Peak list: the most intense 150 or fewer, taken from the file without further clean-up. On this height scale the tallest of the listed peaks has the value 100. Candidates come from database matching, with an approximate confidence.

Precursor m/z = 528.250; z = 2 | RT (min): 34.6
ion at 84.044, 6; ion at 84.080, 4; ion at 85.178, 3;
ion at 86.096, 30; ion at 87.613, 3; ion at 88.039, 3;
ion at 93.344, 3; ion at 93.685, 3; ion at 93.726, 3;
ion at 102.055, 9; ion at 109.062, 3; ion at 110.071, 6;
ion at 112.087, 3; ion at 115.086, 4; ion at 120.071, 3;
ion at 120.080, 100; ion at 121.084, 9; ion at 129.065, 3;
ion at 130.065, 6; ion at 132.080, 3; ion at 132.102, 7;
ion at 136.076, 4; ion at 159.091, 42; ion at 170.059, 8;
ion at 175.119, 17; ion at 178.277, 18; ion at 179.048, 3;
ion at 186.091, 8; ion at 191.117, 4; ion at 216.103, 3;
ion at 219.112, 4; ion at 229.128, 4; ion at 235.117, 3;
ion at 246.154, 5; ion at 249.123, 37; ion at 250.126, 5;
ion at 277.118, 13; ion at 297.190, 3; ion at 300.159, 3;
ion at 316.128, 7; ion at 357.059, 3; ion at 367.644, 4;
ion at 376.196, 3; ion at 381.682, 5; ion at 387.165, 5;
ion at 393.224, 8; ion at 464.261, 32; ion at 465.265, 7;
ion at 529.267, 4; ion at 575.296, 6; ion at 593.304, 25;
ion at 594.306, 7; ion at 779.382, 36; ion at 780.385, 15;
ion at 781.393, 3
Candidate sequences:
- FEWEAFAR (confidence 99%)
Modifications: none; Elemental formula: C51H66N12O13; Calculated monoisotopic mass: 1054.4872 Da; Bonds covered: 6 of 7; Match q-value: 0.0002; Protein's organism: Homo sapiens; Observed mass: 1054.485 Da; Peptide ends: one end was not made by the enzyme; Residues whose order the peaks leave open: F1-E2
Matched peaks:
* 84.044 = imm. E-H2O
* 102.055 = imm. E
* 112.087 = imm. R-NH3
* 120.080 = imm. F
* 121.084 = imm. F isotope
* 159.091 = imm. W
* 175.119 = y1
* 191.117 = int. AF-CO
* 219.112 = int. AF
* 229.128 = y2-NH3
* 246.154 = y2
* 249.123 = a2
* 250.126 = a2 isotope
* 277.118 = b2
* 316.128 = int. EW
* 376.196 = y3-NH3
* 381.682 = y6-NH3 2+
* 387.165 = int. WEA
* 393.224 = y3
* 464.261 = y4
* 465.265 = y4 isotope
* 575.296 = y5-H2O
* 593.304 = y5
* 594.306 = y5 isotope
* 779.382 = y6
* 780.385 = y6 isotope
* 781.393 = y6 2nd isotope

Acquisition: Derived from Homo sapiens. Recorded for this sample: material: conditioned medium; strain: leader subpopulation. The peptides come from proteins digested with trypsin. Setup: Thermo Orbitrap Fusion Lumos Tribrid, HCD.